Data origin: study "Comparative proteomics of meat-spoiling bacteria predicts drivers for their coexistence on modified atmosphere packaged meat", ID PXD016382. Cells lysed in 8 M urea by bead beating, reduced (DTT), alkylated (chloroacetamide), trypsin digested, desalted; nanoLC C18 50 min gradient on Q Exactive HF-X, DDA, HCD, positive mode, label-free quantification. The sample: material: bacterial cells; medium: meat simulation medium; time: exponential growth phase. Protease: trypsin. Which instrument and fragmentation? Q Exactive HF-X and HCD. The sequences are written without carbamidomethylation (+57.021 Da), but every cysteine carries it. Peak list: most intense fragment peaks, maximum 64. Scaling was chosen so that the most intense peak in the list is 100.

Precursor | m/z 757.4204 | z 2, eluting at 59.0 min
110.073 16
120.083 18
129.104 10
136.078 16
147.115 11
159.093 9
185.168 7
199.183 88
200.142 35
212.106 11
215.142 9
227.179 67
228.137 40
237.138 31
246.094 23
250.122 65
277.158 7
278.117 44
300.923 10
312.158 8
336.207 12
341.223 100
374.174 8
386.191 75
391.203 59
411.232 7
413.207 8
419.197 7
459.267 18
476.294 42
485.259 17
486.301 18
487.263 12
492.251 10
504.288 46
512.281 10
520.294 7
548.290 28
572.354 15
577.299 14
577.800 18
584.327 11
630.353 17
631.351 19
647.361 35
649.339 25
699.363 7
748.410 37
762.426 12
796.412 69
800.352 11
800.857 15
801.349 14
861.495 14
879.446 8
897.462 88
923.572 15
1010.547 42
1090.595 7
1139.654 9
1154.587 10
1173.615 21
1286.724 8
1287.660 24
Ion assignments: 386.191 [y3]; 485.259 [y4]; 584.327 [y5]; 699.363 [y6]; 796.412 [y7]; 897.462 [y8]; 1010.547 [y9]; 1173.615 [y10]; 1287.660 [y11]; 227.179 [b2]; 341.223 [b3]; 504.288 [b4]; 879.446 [y8-H2O]; 487.263 [b4-NH3]; 199.183 [a2]; 476.294 [a4]; 748.410 [precursor-H2O²⁺]; 200.142 [int LN-CO]; 215.142 [int IT]; 228.137 [int LN]; 237.138 [int VH]; 250.122 [int NY-CO]; 277.158 [int YI]; 278.117 [int NY]; 312.158 [int PDV]; 336.207 [int VVH]; 391.203 [int LNY]; 411.232 [int PDVV]; 413.207 [int TPDV]; 492.251 [int NYIT]; 548.290 [int PDVVH]; 647.361 [int PDVVHV]; 110.073 [imm(H)]; 136.078 [imm(Y)]
Plausible peptides:
1) LLNYITPDVVHVM (confident)
Molecular formula: C70H112N16O19S
Calculated mass: 1512.8010 Da
Bonds covered: 9 of 12
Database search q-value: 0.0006
Protein match: Fe-S cluster assembly ATPase SufC (sufC, A0A2R8A2W2)
Location: 207-219
Species: Carnobacterium divergens
Measured neutral mass: 1512.826 Da
Peptide ends: one end was not made by the enzyme
Residues whose order the peaks leave open: H11-M13